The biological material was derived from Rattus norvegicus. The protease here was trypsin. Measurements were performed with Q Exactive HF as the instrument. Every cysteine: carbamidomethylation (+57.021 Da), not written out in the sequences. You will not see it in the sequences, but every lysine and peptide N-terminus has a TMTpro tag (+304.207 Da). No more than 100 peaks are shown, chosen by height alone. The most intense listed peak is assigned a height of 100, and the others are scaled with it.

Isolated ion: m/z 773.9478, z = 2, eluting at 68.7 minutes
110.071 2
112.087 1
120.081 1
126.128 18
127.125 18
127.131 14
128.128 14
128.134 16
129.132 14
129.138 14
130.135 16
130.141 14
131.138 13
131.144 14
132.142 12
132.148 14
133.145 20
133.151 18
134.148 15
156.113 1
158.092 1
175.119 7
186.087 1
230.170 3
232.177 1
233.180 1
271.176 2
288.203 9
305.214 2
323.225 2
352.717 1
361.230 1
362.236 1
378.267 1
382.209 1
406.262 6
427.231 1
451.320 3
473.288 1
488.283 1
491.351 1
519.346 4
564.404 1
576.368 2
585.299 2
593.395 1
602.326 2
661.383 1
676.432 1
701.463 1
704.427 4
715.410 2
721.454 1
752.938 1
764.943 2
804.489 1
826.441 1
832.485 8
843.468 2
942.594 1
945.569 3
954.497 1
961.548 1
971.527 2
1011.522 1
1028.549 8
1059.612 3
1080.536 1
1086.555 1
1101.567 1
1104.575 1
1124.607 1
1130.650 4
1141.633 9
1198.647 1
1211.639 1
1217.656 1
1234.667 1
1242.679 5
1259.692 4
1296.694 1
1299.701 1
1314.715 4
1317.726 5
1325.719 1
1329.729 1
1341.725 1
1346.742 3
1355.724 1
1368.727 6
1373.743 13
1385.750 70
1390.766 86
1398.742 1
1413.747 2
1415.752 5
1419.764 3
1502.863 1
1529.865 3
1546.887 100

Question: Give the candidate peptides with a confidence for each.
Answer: TLGQQLNAELR
Certainty: 99%

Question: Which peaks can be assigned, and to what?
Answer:
175.12: y1
288.20: y2
488.28: y4
602.33: y5
715.41: y6
843.47: y7
971.53: y8
1028.55: y9
1141.63: y10
406.26: b1
519.35: b2
576.37: b3
704.43: b4
832.49: b5
945.57: b6
1059.61: b7
1130.65: b8
1259.69: b9
158.09: y1-NH3
271.18: y2-NH3
585.30: y5-NH3
826.44: y7-NH3
954.50: y8-NH3
1011.52: y9-NH3
1124.61: y10-NH3
378.27: a1
491.35: a2
676.43: a4
804.49: a5
764.94: precursor-H2O²⁺
1546.89: precursor
427.23: LGQQ internal
112.09: imm(R-NH3)
305.21: tag ion
126.13: reporter
127.13: reporter
127.13: reporter
128.13: reporter
128.13: reporter
129.13: reporter
129.14: reporter
130.14: reporter
130.14: reporter
131.14: reporter
131.14: reporter
132.14: reporter
132.15: reporter
133.15: reporter
133.15: reporter
134.15: reporter

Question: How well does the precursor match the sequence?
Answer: The theoretical m/z is 773.9472, which gives an error of +0.7 ppm.

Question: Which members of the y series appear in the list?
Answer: y1, y2, y4, y5, y6, y7, y8, y9 and y10.

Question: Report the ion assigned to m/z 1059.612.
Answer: The ion b7 accounts for m/z 1059.612: the first 7 residues (TLGQQLN), charge 1+.